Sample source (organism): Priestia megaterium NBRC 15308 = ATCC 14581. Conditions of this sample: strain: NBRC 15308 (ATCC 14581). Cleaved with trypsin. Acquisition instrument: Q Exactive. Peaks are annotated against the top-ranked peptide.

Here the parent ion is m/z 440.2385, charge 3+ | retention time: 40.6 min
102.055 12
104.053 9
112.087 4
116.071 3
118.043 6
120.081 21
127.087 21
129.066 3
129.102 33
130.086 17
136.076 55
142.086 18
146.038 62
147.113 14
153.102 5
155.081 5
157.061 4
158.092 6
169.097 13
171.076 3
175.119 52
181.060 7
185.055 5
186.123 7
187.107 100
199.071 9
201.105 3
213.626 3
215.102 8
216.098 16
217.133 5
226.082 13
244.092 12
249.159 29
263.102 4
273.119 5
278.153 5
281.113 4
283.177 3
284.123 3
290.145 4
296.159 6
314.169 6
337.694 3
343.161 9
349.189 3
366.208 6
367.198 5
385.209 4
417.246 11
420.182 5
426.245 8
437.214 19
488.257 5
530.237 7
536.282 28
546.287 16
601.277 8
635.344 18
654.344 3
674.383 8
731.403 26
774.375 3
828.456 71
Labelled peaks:
102.055 imm. E
112.087 imm. R-NH3
127.087 PG-CO internal
136.076 imm. Y
155.081 PG internal
158.092 y1-NH3
175.119 y1
186.123 GK internal
187.107 a2
215.102 b2
283.177 PGK internal
337.694 y5 2+
366.208 y6 2+
417.246 y3
546.287 y4
654.344 PGKELE internal
674.383 y5
731.403 y6
828.456 y7
Interpretation: DVYIPGKELER
Match confidence: 99%
PTMs: none; Chemical formula: C59H95N15O19; Matched intensity: 47%; Bond coverage: 7 of 10; From protein: Quinol oxidase subunit 2 (qoxA, A0A0B6AKT7); Location: 278-288